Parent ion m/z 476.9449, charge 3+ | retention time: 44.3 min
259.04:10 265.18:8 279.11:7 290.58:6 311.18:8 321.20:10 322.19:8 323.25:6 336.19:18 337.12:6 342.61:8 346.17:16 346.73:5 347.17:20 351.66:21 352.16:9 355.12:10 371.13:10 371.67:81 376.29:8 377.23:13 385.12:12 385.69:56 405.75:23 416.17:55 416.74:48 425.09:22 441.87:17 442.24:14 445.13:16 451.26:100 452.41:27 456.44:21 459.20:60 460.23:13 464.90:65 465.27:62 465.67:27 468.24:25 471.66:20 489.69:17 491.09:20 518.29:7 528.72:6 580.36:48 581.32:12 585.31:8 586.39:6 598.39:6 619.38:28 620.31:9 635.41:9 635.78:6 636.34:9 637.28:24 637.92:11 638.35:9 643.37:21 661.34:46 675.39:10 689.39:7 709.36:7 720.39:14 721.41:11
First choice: (+304.21)-NVTTEEK(+304.21)
Chance of being right: 99%
Close rivals: -
Modifications: a TMTpro tag on the N-terminus and a TMTpro tag on K7
Calculated monoisotopic mass: 1427.8117 Da
Error: +0.8 ppm
Bond coverage: 5 of 6
Protein: Putative secreted alkaline phosphatase (KY5_0421, A0A291Q135)
Organism: Streptomyces formicae
Matched peaks: 405.75 (y(4)(2+)), 416.17 (b(5)-H2O(2+)), 451.26 (y(1)), 452.41 (y(1) 13C), 456.44 (y(5)(2+)), 489.69 (b(6)(2+)), 518.29 (b(2)), 580.36 (y(2)), 581.32 (y(2) 13C), 619.38 (b(3)), 620.31 (b(3) 13C), 709.36 (y(3)), 720.39 (b(4))

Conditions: The sample is from Streptomyces formicae. Peptides were produced with trypsin as the protease. Instrument used: Orbitrap Eclipse. Fragmentation used: CID. Fragments were measured at unit resolution, so match them within 0.5 m/z.